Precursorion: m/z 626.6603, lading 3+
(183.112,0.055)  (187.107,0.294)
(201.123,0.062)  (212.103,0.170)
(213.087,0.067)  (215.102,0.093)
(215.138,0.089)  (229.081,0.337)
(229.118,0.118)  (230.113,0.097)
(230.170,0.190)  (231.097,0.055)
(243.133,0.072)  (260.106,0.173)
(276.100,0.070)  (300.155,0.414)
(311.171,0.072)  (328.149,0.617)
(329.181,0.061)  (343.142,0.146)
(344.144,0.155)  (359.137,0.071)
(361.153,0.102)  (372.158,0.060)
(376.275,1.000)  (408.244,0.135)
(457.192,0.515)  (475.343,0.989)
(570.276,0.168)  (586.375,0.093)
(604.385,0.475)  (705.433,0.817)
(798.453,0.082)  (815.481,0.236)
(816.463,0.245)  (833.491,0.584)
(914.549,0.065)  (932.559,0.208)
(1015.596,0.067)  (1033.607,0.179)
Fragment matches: [(376.275, "y1 +K[TMT6plex]"), (475.343, "y2 +V"), (604.385, "y3 +E"), (705.433, "y4 +T"), (833.491, "y5 +Q"), (932.559, "y6 +V"), (1033.607, "y7 +T"), (229.081, "b2 +[Acetyl]-AD"), (328.149, "b3 +V"), (457.192, "b4 +E"), (570.276, "b5 +I"), (586.375, "y3-H2O"), (815.481, "y5-H2O"), (816.463, "y5-NH3"), (408.244, "y5-H2O++"), (914.549, "y6-H2O"), (1015.596, "y7-H2O"), (300.155, "a3"), (183.112, "internal TV-H2O"), (187.107, "internal DV-CO"), (201.123, "internal TV"), (212.103, "internal QT-H2O"), (213.087, "internal TE-H2O"), (215.102, "internal DV"), (215.138, "internal EI-CO"), (229.118, "internal VE"), (230.113, "internal QT"), (231.097, "internal TE"), (243.133, "internal EI"), (276.100, "internal M[Oxidation]Q"), (311.171, "internal QTV-H2O"), (329.181, "internal QTV"), (344.144, "internal DVE"), (230.170, "whole tag")]
Best hit: [Acetyl]-ADVEIM[Oxidation]QTVQTEVK[TMT6plex]
How sure: near certain, 99%
Alternatives: none in contention
Chemical formula: C77[13C]4H137N18[15N]O29S
Monoisotopic mass: 1876.9655 Da
Error: -3.4 ppm
Share of listed intensity explained: 93%
Precursor neutral mass: 1876.959 Da

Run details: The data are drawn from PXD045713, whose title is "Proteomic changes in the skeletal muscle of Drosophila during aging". In terms of species, the sample is from Drosophila melanogaster. The study asks how the skeletal muscle proteome of Drosophila changes with age, as part of work on the ubiquitin-conjugating enzyme UBE2D/eff in proteostasis. Thoraces from young (1-week) and old (8-week) male w1118 flies (5 biological replicates each) were TMT-labelled, pooled and fractionated, so every run holds all samples. The enzyme used for digestion was trypsin. Instrument: Orbitrap Fusion; fragmentation: HCD.